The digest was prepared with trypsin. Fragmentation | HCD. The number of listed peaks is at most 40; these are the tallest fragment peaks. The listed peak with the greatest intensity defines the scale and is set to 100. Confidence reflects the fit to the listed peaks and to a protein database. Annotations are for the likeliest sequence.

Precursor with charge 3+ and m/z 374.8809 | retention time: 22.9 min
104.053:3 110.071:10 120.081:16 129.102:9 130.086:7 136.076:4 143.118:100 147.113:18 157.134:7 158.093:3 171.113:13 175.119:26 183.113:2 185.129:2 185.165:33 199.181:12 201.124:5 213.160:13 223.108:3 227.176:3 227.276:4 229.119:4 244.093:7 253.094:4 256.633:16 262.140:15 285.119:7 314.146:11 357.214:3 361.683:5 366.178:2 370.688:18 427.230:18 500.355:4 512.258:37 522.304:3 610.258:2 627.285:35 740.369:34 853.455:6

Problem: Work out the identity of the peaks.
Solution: [(175.119, "y1"), (512.258, "y4"), (256.633, "y4++"), (627.285, "y5"), (314.146, "y5++"), (740.369, "y6"), (370.688, "y6++"), (853.455, "y7"), (427.230, "y7++"), (171.113, "b2"), (158.093, "y1-NH3"), (610.258, "y5-NH3"), (361.683, "y6-H2O++"), (143.118, "a2"), (185.165, "internal IV-CO"), (199.181, "internal LL-CO"), (201.124, "internal LD-CO"), (213.160, "internal IV"), (227.176, "internal LL"), (229.119, "internal LD"), (253.094, "internal DH"), (366.178, "internal LDH"), (110.071, "imm. H")]

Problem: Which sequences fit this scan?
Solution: GIVLLDHAER (confident, 99%)